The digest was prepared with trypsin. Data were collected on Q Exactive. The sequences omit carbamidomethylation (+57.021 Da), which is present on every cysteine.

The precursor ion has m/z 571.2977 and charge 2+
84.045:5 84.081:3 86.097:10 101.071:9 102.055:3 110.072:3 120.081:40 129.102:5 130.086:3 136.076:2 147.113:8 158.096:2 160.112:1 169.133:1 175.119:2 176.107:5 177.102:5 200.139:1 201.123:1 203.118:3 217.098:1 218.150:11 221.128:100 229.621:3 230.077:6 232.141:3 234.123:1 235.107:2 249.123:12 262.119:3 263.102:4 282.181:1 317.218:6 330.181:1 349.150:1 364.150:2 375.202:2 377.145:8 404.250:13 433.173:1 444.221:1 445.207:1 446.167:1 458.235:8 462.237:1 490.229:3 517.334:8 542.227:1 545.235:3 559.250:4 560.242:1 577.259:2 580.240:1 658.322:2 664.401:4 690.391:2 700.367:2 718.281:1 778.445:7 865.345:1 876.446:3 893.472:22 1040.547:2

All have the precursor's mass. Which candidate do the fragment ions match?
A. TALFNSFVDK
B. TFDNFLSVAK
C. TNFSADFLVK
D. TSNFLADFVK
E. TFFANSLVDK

Choice B (TFDNFLSVAK).

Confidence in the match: very high, 99%
What each peak is: {"K-NH3 immonium": 84.081, "L/I immonium": 86.097, "F immonium": 120.081, "y1-H2O": 129.102, "y1-NH3": 130.086, "y1": 147.113, "y2-H2O": 200.139, "y2-NH3": 201.123, "y2": 218.150, "a2": 221.128, "int(DN)": 230.077, "int(NF-CO)": 234.123, "int(FD-CO)": 235.107, "b2": 249.123, "int(NF)": 262.119, "int(FD)": 263.102, "y3": 317.218, "b3": 364.150, "int(NFL)": 375.202, "int(FDN)": 377.145, "y4": 404.250, "int(NFLS)": 462.237, "int(DNFL)": 490.229, "y5": 517.334, "y6": 664.401, "y7": 778.445, "y8-NH3": 876.446, "y8": 893.472, "y9": 1040.547}